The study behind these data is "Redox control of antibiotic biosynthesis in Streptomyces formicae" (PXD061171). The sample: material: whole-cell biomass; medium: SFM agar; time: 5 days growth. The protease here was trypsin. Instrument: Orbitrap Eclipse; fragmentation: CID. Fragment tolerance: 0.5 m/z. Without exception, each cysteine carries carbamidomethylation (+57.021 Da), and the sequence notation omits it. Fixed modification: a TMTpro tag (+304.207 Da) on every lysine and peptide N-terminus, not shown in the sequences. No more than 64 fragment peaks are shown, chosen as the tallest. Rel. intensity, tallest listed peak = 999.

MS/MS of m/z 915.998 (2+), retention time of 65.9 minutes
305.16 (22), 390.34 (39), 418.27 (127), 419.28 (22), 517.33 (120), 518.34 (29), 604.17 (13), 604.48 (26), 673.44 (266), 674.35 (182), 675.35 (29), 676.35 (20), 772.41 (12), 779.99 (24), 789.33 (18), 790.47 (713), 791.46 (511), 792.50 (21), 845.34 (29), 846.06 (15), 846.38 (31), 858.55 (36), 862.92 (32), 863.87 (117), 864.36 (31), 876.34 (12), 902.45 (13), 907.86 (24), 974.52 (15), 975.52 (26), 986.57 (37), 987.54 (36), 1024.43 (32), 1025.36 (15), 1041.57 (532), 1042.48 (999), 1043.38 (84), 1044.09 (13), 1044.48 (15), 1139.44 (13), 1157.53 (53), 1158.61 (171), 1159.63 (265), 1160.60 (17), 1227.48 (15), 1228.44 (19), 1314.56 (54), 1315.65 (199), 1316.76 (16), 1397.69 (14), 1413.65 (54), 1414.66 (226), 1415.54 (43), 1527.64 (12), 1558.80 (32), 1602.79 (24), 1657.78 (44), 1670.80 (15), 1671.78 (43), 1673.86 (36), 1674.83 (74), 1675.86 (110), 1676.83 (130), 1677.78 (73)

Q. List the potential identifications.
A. IVSADPVGDGVNEVR, almost certain, 99%

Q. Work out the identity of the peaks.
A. 673.44 [y6] | 845.34 [y8] | 1041.57 [y10] | 1314.56 [y13] | 1413.65 [y14] | 418.27 [b1] | 604.48 [b3] | 790.47 [b5] | 986.57 [b7] | 1158.61 [b9] | 1024.43 [y10-NH3] | 772.41 [b5-H2O] | 390.34 [a1] | 517.33 [b2 or y4] | 419.28 [b1 iso1] | 1025.36 [y10-NH3 iso1]